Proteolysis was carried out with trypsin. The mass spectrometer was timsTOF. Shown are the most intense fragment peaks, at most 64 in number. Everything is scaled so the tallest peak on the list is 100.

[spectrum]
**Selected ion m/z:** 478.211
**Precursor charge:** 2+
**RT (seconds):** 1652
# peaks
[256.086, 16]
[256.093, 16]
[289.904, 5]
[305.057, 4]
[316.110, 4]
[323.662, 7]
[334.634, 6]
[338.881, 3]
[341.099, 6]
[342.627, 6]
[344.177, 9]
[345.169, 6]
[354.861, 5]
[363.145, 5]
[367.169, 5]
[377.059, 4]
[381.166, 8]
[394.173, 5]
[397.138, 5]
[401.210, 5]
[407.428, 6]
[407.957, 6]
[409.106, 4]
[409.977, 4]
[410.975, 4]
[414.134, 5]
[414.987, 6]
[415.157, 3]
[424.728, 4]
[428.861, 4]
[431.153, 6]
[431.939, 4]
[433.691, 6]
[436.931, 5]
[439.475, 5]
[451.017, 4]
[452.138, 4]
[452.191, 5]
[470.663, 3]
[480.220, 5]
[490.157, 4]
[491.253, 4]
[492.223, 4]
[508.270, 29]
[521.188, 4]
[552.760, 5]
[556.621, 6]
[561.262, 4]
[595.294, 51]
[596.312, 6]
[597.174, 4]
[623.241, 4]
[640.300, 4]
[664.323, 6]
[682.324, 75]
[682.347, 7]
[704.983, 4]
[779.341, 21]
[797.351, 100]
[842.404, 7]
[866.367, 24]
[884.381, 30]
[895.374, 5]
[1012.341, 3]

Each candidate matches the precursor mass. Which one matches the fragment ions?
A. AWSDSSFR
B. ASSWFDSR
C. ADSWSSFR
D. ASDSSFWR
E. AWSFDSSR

D = ASDSSFWR.

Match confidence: firm
Peak identities:
256.09  b3-H2O
433.69  y7-H2O^2+
595.29  y4
682.32  y5
779.34  y6-H2O
797.35  y6
866.37  y7-H2O
884.38  y7